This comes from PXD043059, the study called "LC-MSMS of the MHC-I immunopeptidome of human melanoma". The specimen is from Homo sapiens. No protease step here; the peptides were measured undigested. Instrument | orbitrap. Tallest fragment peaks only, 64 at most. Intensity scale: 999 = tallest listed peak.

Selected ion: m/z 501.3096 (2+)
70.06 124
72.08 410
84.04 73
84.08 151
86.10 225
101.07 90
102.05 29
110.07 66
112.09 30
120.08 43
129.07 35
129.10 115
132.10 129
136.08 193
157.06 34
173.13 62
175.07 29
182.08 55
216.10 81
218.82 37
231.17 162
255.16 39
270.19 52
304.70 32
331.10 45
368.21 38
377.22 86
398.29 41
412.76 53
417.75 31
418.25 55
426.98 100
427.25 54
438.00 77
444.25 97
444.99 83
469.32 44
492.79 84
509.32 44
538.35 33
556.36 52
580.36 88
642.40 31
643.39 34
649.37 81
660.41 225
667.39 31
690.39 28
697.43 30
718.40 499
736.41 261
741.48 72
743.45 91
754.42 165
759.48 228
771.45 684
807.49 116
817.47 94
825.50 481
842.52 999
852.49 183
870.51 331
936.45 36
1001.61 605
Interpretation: RLKASSQVL - firm
Modified residues: none | Chemical formula: C43H80N14O13 | Calculated monoisotopic mass: 1000.6029 Da | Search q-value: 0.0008 | From protein: Kanadaptin (SLC4A1AP, Q9BWU0) | Protein's organism: Homo sapiens | Stretches of unproven order: R1-L2
What each peak is: {"72.08": "immonium V", "84.04": "immonium Q-NH3", "84.08": "immonium K-NH3", "86.10": "immonium L/I", "101.07": "immonium Q", "112.09": "immonium R-NH3", "132.10": "y1", "231.17": "y2", "270.19": "b2", "377.22": "b7-H2O 2+", "398.29": "b3", "427.25": "b8-NH3 2+", "469.32": "b4", "492.79": "prec-NH3 2+", "538.35": "b5-H2O", "556.36": "b5", "643.39": "b6", "743.45": "a7", "754.42": "b7-NH3", "771.45": "b7", "1001.61": "prec"}